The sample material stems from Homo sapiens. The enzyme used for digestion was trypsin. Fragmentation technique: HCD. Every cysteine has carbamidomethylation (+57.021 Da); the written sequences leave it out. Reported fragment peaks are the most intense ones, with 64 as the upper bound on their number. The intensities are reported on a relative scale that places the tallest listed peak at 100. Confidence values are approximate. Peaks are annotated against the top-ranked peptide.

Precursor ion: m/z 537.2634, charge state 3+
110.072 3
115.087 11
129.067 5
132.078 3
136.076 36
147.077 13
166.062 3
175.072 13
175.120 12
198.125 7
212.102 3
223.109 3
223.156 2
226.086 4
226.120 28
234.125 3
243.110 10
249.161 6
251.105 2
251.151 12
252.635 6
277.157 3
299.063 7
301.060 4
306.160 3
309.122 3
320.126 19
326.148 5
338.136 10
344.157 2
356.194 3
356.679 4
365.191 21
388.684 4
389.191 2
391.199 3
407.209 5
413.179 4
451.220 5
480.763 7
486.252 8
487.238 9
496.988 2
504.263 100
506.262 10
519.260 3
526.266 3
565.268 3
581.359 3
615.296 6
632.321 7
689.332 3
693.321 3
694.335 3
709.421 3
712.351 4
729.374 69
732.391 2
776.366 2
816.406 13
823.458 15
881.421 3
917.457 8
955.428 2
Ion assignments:
y1 +R	175.12
y2 +M	306.16
y3 +T	407.21
y4 +P	504.26
y4^2	252.64
y5 +Q	632.32
y6 +P	729.37
y6^2	365.19
y7 +S	816.41
y8 +T	917.46
b2 +SS	175.07
b3 +Y	338.14
b4 +L	451.22
b5 +N	565.27
b6 +Q	693.32
y4-18	486.25
y4-17	487.24
y5-17	615.30
y6-17	712.35
y6-17^2	356.68
b3-18	320.13
b7-18	776.37
a2	147.08
int. PQ-28	198.13
int. SY-28	223.11
int. PQ	226.12
int. NQ	243.11
int. YL-28	249.16
int. SY	251.11
int. YL	277.16
int. NQT-18	326.15
int. NQT	344.16
int. LNQ	356.19
int. YLN	391.20
int. YLNQ	519.26
imm(Y)	136.08
Candidate: SSYLNQTSPQPTMR
Reliability: 99%
Precursor error: +7.3 ppm
Intensity explained: 78%
Protein match: Serine/threonine-protein kinase PAK 5 (PAK5, Q9P286)
Residues: 270-283
Order not fixed by the main ion series: none